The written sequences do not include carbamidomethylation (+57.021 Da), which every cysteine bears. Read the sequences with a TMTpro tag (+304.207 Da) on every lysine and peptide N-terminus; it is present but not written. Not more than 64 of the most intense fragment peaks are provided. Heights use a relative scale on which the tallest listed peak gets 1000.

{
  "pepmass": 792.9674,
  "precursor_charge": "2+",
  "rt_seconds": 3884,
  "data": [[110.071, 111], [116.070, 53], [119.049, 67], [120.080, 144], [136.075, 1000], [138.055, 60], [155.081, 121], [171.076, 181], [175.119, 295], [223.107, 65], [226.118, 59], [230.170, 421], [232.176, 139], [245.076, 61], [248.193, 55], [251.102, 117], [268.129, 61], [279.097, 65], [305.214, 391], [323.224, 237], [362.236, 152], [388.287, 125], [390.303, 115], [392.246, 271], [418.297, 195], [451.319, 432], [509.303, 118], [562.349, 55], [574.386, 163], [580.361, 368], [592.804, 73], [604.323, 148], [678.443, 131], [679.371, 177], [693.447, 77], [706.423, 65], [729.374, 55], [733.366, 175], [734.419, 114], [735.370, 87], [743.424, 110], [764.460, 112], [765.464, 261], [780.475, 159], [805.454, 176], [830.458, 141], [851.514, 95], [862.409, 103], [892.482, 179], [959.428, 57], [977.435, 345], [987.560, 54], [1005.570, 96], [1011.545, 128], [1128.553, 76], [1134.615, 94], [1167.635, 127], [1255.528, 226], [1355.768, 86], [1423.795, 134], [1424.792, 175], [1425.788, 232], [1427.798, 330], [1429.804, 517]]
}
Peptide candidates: {"LRCASIQ[Deamidated]K": "90%"}
Modified residues: deamidation on Q7; Monoisotopic mass: 1583.9314 Da; Explained intensity: 27%; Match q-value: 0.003; Precursor neutral mass: 1583.920 Da; Order not fixed by the main ion series: none
Ions assigned: cleaved tag 305.214 | a1+ 390.303 | b1+ 418.297 | y1+ 451.319 | y2-H2O+ 562.349 | y2+ 580.361 | y3+ 693.447 | a3+ 706.423 | b3+ 734.419 | y4+ 780.475 | b4+ 805.454 | y5+ 851.514 | b5+ 892.482 | b6-H2O+ 987.560 | b6+ 1005.570 | y6+ 1011.545 | b7+ 1134.615 | y7+ 1167.635

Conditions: Species sampled: Homo sapiens. The peptides come from proteins digested with trypsin. Instrument: Orbitrap Exploris 480, HCD.